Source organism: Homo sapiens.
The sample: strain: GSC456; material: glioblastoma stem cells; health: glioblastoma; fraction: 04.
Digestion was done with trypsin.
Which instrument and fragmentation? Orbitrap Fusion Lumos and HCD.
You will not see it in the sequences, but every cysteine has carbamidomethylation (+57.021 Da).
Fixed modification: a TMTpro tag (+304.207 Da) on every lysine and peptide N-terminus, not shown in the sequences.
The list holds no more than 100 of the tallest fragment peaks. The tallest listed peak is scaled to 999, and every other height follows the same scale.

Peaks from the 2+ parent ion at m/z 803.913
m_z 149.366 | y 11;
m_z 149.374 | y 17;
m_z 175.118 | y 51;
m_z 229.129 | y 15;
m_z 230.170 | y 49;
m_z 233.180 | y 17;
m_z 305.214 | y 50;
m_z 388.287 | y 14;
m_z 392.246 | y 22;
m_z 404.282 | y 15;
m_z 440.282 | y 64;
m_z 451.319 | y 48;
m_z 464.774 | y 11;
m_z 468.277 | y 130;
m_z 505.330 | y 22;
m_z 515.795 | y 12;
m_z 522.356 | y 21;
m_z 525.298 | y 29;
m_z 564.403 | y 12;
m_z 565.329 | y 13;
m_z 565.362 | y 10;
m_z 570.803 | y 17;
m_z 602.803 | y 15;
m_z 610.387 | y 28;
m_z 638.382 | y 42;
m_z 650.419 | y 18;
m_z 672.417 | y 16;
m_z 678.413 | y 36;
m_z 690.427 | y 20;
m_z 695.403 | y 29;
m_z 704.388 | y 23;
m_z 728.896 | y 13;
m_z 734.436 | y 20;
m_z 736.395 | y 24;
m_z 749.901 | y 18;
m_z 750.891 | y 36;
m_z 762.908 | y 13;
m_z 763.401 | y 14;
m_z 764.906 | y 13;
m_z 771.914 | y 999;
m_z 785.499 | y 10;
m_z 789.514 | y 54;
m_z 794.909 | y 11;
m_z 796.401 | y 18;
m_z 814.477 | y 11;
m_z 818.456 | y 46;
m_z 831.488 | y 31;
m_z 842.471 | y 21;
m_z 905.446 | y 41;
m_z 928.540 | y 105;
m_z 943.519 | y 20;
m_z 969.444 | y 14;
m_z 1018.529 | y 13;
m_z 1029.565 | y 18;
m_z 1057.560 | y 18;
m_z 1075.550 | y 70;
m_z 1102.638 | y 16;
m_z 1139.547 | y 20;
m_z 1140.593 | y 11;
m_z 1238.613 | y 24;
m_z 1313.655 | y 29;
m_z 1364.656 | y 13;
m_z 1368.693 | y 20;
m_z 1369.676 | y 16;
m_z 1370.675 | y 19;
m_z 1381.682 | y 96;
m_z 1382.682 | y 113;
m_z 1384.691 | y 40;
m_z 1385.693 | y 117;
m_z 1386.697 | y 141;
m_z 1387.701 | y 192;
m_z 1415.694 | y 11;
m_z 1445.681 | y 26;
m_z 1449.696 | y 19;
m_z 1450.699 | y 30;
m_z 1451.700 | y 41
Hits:
1) YGIGFTNM[Oxidation]VER (0.90)
Elemental formula: C65[13C]7H112N16[15N]2O21S; Bond coverage: 8 of 10; Protein match: G/T mismatch-specific thymine DNA glycosylase (TDG, Q13569); Position in protein: 185-195; Measured neutral mass: 1605.811 Da
What each peak is:
175.118,y1
969.444,y8
1139.547,y10
468.277,b1
525.298,b2
638.382,b3
695.403,b4
842.471,b5
943.519,b6
1057.560,b7
905.446,y8-CH4SO
1018.529,y9-CH4SO
1075.550,y10-CH4SO
1140.593,b8-CH4SO
440.282,a1
610.387,a3
814.477,a5
1029.565,a7
771.914,precursor-CH4SO++
794.909,precursor-H2O++
305.214,intact tag
Probable co-eluting peptide: YPIPPPDAK, charge 2, m/z 803.48; its peaks: y1 451.319, y2 522.356, b2 565.329, b3 678.413, y4 734.436, y5 831.488, y6 928.540